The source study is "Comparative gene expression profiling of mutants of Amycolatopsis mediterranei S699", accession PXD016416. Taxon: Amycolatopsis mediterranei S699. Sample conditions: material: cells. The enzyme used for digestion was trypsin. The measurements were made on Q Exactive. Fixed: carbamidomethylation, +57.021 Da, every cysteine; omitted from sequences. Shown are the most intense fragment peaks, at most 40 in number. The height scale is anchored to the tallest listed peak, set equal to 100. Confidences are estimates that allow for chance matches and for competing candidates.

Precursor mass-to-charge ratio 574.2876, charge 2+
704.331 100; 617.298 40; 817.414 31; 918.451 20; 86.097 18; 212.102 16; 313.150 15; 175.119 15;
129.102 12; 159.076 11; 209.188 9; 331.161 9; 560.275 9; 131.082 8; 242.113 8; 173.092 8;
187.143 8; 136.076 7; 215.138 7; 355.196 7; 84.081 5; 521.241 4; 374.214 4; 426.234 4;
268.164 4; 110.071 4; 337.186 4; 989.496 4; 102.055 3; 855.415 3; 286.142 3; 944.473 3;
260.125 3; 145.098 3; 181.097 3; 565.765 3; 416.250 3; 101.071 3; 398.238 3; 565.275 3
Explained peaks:
m/z 175.12: y1
m/z 374.21: y3
m/z 560.28: y5
m/z 617.30: y6
m/z 704.33: y7
m/z 817.41: y8
m/z 918.45: y9
m/z 989.50: y10
m/z 159.08: b2
m/z 331.16: b4
m/z 212.10: b3-H2O
m/z 313.15: b4-H2O
m/z 426.23: b5-H2O
m/z 131.08: a2
m/z 565.28: parent-H2O++
m/z 565.77: parent-NH3++
m/z 145.10: internal AT-CO
m/z 173.09: internal AT
m/z 187.14: internal TL-CO
m/z 215.14: internal TL
m/z 242.11: internal SAT-H2O
m/z 260.13: internal SAT
m/z 86.10: immonium L/I
m/z 101.07: immonium Q
m/z 102.06: immonium E
Matches:
#1 ASATLSGGEAQR, 0.99
Elemental formula: C45H78N16O19; Calculated mass: 1146.5629 Da; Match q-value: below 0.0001; Protein: UvrABC system protein A (uvrA, A0A9R0UBD5); Residues: 494-505; Precursor neutral mass: 1146.561 Da; Order not fixed by the main ion series: A1-S2, G8-E9, A10-Q11